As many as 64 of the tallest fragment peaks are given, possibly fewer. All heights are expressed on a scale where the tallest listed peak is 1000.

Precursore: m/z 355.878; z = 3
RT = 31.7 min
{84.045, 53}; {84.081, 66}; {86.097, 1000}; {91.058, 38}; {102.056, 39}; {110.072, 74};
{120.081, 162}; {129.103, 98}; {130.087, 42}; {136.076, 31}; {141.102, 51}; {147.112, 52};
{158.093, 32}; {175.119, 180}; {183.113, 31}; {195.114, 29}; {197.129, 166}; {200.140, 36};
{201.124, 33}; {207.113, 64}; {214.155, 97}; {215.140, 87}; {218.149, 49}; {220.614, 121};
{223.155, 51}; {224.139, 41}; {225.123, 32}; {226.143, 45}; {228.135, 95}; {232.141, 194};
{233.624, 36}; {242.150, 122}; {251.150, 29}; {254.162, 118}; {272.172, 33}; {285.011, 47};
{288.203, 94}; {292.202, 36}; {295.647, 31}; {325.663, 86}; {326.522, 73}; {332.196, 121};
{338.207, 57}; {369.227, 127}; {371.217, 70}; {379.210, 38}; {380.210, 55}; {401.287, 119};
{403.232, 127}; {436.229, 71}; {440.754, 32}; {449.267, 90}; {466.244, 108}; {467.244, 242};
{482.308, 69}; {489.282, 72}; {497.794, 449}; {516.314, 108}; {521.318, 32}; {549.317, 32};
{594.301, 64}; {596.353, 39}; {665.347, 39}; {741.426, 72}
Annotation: 175.119: y1, 288.203: y2, 401.287: y3, 516.314: y4, 741.426: y6, 371.217: y6 2+, 449.267: y7 2+, 497.794: y8 2+, 332.196: y8 3+, 158.093: y1-NH3, 440.754: y7-NH3 2+, 489.282: y8-NH3 2+, 141.102: a2, 594.301: int(PRPQD), 84.045: Q-NH3 immonium, 86.097: L/I immonium
Leading candidate: APRPQDLIR - near certain, 99%
Molecular formula: C46H80N16O13
Intensity explained: 43%
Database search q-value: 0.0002
Source protein: Signal recognition particle subunit SRP68 (SRP68, A0A3Q1LNK7)
Protein positions: 418-426
Species: Bos taurus
Order not shown by the fragments: P4-Q5

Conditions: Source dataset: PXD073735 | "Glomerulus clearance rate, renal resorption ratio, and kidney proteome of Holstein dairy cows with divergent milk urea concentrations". The sample analysed here came from Bos taurus. Sample details: strain: German Holstein; material: kidney cortex and medulla; medium: total mixed ration, 15% crude protein. Proteolytic enzyme: trypsin. The measurements were made on Q Exactive HF.